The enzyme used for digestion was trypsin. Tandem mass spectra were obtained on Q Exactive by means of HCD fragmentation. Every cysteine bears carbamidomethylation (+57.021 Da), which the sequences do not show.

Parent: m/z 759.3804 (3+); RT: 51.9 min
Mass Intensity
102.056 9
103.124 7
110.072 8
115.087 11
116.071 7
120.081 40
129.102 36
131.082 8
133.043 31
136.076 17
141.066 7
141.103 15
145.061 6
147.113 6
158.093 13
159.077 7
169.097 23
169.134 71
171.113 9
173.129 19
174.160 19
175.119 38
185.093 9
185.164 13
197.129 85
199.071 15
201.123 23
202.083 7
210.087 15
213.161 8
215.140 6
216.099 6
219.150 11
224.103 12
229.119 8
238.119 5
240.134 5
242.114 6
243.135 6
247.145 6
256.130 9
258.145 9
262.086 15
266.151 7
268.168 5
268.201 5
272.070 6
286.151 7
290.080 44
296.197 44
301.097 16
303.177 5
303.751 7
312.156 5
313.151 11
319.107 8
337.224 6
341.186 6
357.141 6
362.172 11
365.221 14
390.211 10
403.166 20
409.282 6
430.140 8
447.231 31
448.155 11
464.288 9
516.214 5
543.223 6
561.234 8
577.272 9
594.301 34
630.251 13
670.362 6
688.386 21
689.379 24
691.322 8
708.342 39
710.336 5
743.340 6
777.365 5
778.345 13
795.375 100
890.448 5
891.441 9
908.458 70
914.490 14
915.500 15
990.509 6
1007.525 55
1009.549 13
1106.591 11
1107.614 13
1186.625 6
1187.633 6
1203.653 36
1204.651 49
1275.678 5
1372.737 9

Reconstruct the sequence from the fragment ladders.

Precursor m/z = 759.3804, charge = 3+, neutral mass = 2275.119 Da.

The y-ion series, read from the C-terminus, with a start of 19.018 (water plus a proton):
y1 175.119: +156.101 = R
y2 303.177: +128.058 = Q
y3 390.211: +87.034 = S
y4 447.231: +57.020 = G
y5 594.301: +147.070 = F
y6 708.342: +114.041 = N
y7 795.375: +87.033 = S
y8 908.458: +113.083 = L/I
y9 1007.525: +99.067 = V
y10 1106.591: +99.066 = V
y11 1203.653: +97.062 = P
Mass difference, last y ion to MH+: 1072.47 = an unresolved gap

The b series goes from the N-terminus, and its starting value is a proton (1.007):
b2 159.077: +158.070 = a gap that fits A + S, or G + T (order open)
b3 319.107: +160.030 = C(+57.02)
b4 448.155: +129.048 = E
b5 561.234: +113.079 = L/I

Across the two ladders, b 561.234 to the complement of y 1203.653: 512.25 = an unresolved gap

So far the sequence reads [158.070 Da]CEL[512.25 Da]PVVLSNFGSQR, with masses in place of the unread parts. I and L are not distinguished.

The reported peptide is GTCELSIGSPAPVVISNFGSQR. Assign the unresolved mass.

158.070: GT, 158.069 by calculation
512.25: SIGSPA, 512.259 by calculation
Peptide mass: 2275.127 Da (calculated).

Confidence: 99%
Interpreted peaks: 795.375 [y7] | 908.458 [y8] | 1007.525 [y9] | 1204.651 [y11 M+1] | 296.197 [internal PVV] | 120.081 [imm F] | 708.342 [y6] | 175.119 [y1] | 1203.653 [y11] | 594.301 [y5] | 133.043 [imm C(cam)] | 447.231 [y4] | 403.166 [internal CEL] | 301.097 [b3-H2O] | 365.221 [internal PAPV] | 630.251 [b6-H2O] | 778.345 [y7-NH3] | 158.093 [y1-NH3] | 224.103 [internal GSP-H2O] | 1106.591 [y10] | 448.155 [b4] | 313.151 [internal GSPA] | 390.211 [y3] | 464.288 [internal PAPVV] | 258.145 [internal SIG] | 256.130 [internal SPA] | 577.272 [y5-NH3] | 102.056 [imm E] | 691.322 [y6-NH3] | 131.082 [a2] | 430.140 [b4-H2O] | 319.107 [b3] | 561.234 [b5] | 266.151 [internal PAP] | 286.151 [y2-NH3] | 159.077 [b2] | 141.066 [b2-H2O] | 1187.633 [y11-NH3 M+1] | 242.114 [internal GSP] | 409.282 [internal PVVI] | 543.223 [b5-H2O] | 743.340 [b7-H2O] | 1186.625 [y11-NH3] | 990.509 [y9-NH3] | 238.119 [internal SPA-H2O] | 890.448 [y8-H2O] | 240.134 [internal SIG-H2O] | 303.177 [y2] | 268.168 [internal APV] | 777.365 [y7-H2O]